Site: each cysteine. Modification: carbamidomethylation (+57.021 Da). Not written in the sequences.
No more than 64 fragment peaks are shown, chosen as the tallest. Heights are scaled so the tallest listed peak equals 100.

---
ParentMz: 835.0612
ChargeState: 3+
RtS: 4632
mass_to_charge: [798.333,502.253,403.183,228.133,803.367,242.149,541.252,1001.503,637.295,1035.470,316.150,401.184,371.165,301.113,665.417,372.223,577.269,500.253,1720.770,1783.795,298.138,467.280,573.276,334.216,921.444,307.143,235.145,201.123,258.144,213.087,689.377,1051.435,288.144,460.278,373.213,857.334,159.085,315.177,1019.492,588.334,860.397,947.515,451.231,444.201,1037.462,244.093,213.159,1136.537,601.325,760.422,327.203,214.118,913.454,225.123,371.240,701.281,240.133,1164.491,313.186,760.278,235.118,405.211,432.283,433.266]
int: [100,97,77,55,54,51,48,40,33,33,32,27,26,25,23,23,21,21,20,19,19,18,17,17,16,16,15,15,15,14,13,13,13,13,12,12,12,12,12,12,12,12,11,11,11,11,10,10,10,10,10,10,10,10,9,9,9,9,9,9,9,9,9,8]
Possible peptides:
- LSDLPPPPPM[Oxidation]DTSDLIPCPHCK 0.90
PTMs: oxidation on M10; Elemental formula: C108H171N27O35S3; Monoisotopic mass: 2502.1593 Da; Precursor error: +1.0 ppm; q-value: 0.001; Protein match: C2HC/C3H-type domain-containing protein (g.35379, A0A1B6F175); Protein positions: 317-338
Peak assignments: y6 (798.333); y4 (541.252); b3 (316.150); y15 (1783.795); b3-H2O (298.138); y2 (307.143); b2 (201.123); y3 (444.201); y5 (701.281)

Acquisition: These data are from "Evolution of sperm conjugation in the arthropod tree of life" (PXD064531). The peptides result from digestion with trypsin. MS instrument: Orbitrap Fusion Lumos.